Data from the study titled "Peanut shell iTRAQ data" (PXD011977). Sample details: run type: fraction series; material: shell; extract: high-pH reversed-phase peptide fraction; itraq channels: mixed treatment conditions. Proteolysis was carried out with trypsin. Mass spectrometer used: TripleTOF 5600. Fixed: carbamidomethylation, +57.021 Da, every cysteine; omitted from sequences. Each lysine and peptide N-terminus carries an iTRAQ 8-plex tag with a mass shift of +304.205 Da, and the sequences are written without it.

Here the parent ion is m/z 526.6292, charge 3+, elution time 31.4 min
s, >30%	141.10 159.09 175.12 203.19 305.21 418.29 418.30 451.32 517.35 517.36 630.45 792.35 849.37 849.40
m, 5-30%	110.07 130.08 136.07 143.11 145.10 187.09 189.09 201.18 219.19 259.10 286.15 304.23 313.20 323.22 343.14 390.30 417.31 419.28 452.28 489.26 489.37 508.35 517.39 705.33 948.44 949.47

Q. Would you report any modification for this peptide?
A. No, nothing to report.

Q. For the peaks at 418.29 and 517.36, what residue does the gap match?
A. They sit 99.07 apart, and that matches valine (V) (residue mass 99.07).

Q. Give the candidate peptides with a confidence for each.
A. LVLVGSSEWQR
P(correct): 0.99

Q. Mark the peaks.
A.
immonium W 159.09
y1 175.12
y2-NH3 286.15
cleaved tag 305.21
a1 390.30
b1 418.29
y3 489.26
a2 489.37
b2 517.36
b3 630.45
y5 705.33
y6 792.35
y7 849.37
y8 948.44

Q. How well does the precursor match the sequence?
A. Using the theoretical m/z of 526.6366, one obtains an error of -14.1 ppm.

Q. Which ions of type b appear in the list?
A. b1, b2 and b3.

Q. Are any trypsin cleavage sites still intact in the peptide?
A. No.

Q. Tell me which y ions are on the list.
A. y1, y3, y5, y6, y7 and y8.